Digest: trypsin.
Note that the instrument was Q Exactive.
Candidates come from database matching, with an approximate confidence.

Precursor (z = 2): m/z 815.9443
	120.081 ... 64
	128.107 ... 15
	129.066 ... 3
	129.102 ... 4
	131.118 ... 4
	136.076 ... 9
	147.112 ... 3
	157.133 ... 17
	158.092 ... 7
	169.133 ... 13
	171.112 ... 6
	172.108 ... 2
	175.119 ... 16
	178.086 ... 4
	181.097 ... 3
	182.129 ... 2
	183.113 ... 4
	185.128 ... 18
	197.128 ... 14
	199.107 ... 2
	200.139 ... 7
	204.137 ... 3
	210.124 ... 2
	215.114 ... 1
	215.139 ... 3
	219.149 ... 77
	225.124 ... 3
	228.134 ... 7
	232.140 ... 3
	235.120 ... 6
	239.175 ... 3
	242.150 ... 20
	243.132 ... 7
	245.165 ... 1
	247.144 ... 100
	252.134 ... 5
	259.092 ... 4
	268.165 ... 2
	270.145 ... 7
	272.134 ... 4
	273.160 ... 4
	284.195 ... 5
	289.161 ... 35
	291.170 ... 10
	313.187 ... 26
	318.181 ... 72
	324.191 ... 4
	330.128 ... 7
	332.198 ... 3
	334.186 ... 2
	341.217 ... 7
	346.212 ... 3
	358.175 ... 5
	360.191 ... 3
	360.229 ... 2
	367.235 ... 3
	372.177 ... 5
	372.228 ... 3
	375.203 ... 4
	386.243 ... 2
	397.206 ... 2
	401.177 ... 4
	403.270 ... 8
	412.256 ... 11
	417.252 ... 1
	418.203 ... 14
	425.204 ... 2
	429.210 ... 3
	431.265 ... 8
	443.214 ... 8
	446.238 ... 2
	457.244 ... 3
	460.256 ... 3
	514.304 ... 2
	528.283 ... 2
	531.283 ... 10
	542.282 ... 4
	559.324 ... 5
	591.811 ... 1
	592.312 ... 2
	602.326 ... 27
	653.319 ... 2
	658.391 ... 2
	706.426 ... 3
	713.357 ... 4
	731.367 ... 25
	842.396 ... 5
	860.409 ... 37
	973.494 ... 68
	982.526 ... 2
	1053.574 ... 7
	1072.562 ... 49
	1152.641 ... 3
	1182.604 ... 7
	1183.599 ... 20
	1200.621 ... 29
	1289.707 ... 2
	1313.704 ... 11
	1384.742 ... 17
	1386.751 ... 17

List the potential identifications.
FVALQVIEEAIEGGR
Confidence in the match: very high
Not ruled out: none close

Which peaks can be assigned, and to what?
175.12: y1 | 232.14: y2 | 289.16: y3 | 418.20: y4 | 531.28: y5 | 602.33: y6 | 731.37: y7 | 860.41: y8 | 973.49: y9 | 1072.56: y10 | 1200.62: y11 | 1313.70: y12 | 1384.74: y13 | 247.14: b2 | 318.18: b3 | 431.27: b4 | 559.32: b5 | 658.39: b6 | 158.09: y1-NH3 | 215.11: y2-NH3 | 272.13: y3-NH3 | 401.18: y4-NH3 | 713.36: y7-H2O | 842.40: y8-H2O | 1182.60: y11-H2O | 1183.60: y11-NH3 | 591.81: y11-H2O++ | 219.15: a2 | 403.27: a4 | 157.13: int AL-CO | 171.11: int VA | 185.13: int AL | 200.14: int QV-CO | 215.14: int IE-CO | 225.12: int IE-H2O | 228.13: int QV | 242.15: int LQ | 243.13: int IE | 259.09: int EE | 284.20: int VAL | 313.19: int ALQ | 330.13: int EEA | 341.22: int LQV | 372.18: int IEE | 412.26: int VALQ | 443.21: int IEEA | 120.08: Imm-F

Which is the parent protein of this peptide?
HEAT repeat domain-containing protein (TDE_2349, Q73K73), residues 59 to 73.

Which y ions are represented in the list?
y1, y2, y3, y4, y5, y6, y7, y8, y9, y10, y11, y12 and y13.